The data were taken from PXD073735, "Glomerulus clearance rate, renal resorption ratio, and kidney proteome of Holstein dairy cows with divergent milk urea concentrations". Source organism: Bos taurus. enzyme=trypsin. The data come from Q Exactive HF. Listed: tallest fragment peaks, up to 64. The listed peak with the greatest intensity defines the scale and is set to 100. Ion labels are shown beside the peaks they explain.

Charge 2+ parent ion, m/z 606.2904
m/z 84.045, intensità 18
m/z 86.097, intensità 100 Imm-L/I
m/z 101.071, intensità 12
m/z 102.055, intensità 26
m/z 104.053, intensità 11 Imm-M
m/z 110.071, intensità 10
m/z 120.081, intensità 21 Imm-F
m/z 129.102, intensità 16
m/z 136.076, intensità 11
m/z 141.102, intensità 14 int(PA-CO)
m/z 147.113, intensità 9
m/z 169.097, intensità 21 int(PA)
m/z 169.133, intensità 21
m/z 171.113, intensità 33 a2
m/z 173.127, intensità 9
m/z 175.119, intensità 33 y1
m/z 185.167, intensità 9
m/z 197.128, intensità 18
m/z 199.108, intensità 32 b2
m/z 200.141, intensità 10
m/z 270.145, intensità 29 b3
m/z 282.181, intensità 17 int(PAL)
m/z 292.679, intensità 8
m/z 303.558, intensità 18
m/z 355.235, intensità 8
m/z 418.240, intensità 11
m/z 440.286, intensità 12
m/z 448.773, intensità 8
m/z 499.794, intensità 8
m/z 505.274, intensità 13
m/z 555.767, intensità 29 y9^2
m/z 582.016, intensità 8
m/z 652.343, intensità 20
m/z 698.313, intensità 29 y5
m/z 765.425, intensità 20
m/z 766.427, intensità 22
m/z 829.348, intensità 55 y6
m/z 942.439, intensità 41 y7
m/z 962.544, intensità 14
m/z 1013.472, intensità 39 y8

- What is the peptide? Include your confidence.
  TPALMNFMMR
How sure: 0.99
Not ruled out: none found
Further peaks fit a co-eluting peptide: QVVLVGQEPVLFSGSVR, charge 3, m/z 605.34; its peaks: 418.240: y4, 440.286: b4, 505.274: y5, 652.343: y6, 765.425: y7